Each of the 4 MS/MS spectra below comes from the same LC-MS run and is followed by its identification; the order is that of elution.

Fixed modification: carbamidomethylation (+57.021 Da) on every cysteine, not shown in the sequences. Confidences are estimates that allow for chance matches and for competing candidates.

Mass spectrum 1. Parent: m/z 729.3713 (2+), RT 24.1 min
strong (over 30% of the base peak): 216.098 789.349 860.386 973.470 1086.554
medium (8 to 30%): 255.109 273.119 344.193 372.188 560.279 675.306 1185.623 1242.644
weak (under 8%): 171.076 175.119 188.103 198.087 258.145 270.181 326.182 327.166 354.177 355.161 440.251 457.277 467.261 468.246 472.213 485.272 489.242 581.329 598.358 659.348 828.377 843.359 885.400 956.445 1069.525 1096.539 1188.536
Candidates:
1) NTGVILANDANAER (99%)
Precursor mass error: +0.7 ppm | Backbone bonds with an ion: 10 of 13
Ions assigned: [(175.12, "y1"), (489.24, "y4"), (560.28, "y5"), (675.31, "y6"), (789.35, "y7"), (860.39, "y8"), (973.47, "y9"), (1086.55, "y10"), (1185.62, "y11"), (1242.64, "y12"), (216.10, "b2"), (273.12, "b3"), (372.19, "b4"), (485.27, "b5"), (598.36, "b6"), (472.21, "y4-NH3"), (843.36, "y8-NH3"), (956.45, "y9-NH3"), (1069.53, "y10-NH3"), (198.09, "b2-H2O"), (255.11, "b3-H2O"), (354.18, "b4-H2O"), (355.16, "b4-NH3"), (467.26, "b5-H2O"), (468.25, "b5-NH3"), (581.33, "b6-NH3"), (188.10, "a2"), (344.19, "a4"), (457.28, "a5"), (258.15, "TGV internal"), (270.18, "GVI internal")]

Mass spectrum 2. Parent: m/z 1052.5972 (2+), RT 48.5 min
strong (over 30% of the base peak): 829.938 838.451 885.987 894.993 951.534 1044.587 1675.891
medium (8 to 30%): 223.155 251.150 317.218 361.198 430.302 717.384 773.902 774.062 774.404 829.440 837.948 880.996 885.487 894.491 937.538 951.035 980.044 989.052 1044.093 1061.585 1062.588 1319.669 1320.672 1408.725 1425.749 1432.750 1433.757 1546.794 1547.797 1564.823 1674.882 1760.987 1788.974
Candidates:
1) HLQLAIRNDEELNKLLGK (90%)
Precursor mass error: -0.1 ppm | Backbone bonds with an ion: 8 of 17
Ions assigned: [(317.22, "y3"), (430.30, "y4"), (251.15, "b2"), (1061.59, "b9"), (1319.67, "b11"), (1432.75, "b12"), (1546.79, "b13"), (773.90, "b13++"), (1674.88, "b14"), (837.95, "b14++"), (894.49, "b15++"), (951.04, "b16++"), (361.20, "b3-H2O"), (829.44, "b14-NH3++"), (885.49, "b15-H2O++"), (223.16, "a2"), (1044.09, "precursor-NH3++"), (1044.59, "precursor-NH3++ 13C"), (1062.59, "b9 13C"), (1547.80, "b13 13C")]

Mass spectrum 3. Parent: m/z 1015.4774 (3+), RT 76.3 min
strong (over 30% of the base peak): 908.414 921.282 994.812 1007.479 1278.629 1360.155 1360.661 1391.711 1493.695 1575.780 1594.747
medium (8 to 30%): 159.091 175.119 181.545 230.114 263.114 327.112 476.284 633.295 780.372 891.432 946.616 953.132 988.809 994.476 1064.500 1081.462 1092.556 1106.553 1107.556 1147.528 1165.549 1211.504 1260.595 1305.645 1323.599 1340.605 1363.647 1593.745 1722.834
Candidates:
1) [Acetyl]-M[Oxidation]HPQSLAEEEIKTEQEVVEGMDISTR (90%)
Precursor mass error: -0.3 ppm | Backbone bonds with an ion: 10 of 25
Ions assigned: [(175.12, "y1"), (476.28, "y4"), (908.41, "y8"), (1007.48, "y9"), (1106.55, "y10"), (1363.65, "y12"), (1593.75, "y14"), (327.11, "b2"), (1081.46, "b9"), (1323.60, "b11"), (263.11, "b2-CH4SO"), (1107.56, "y10 13C"), (1594.75, "y14 13C")]

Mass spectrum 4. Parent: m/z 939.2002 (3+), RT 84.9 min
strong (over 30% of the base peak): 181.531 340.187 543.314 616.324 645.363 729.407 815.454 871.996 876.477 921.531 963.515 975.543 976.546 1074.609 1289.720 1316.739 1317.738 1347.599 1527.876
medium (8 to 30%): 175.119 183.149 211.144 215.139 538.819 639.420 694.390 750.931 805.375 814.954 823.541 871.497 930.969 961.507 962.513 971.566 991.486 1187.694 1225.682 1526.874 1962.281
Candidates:
1) KAQLVVIAHDVDPIELVVFLPALCR (90%)
Precursor mass error: -1.5 ppm | Backbone bonds with an ion: 11 of 24
Ions assigned: [(175.12, "y1"), (616.32, "y5"), (729.41, "y6"), (876.48, "y7"), (975.54, "y8"), (1074.61, "y9"), (1187.69, "y10"), (1316.74, "y11"), (1526.87, "y13"), (639.42, "b6"), (823.54, "b8"), (1289.72, "b12"), (645.36, "b12++"), (814.95, "b15++"), (871.50, "b16++"), (183.15, "PI-CO internal"), (211.14, "PI internal"), (340.19, "PIE internal"), (872.00, "b16++ 13C"), (976.55, "y8 13C"), (1317.74, "y11 13C")]

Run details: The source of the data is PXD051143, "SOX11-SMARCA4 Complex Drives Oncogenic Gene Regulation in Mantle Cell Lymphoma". The sample was obtained from Homo sapiens. Sample details: strain: JVM2; material: nuclear protein extract; genotype: BioID2-SOX11 fusion; treatment: doxycycline 0.1 ug/mL and biotin 50 uM; time: 24 h; extract: streptavidin pull-down of biotinylated proteins. Protease used: trypsin. The spectra come from Orbitrap Fusion Lumos, and fragmentation was by HCD.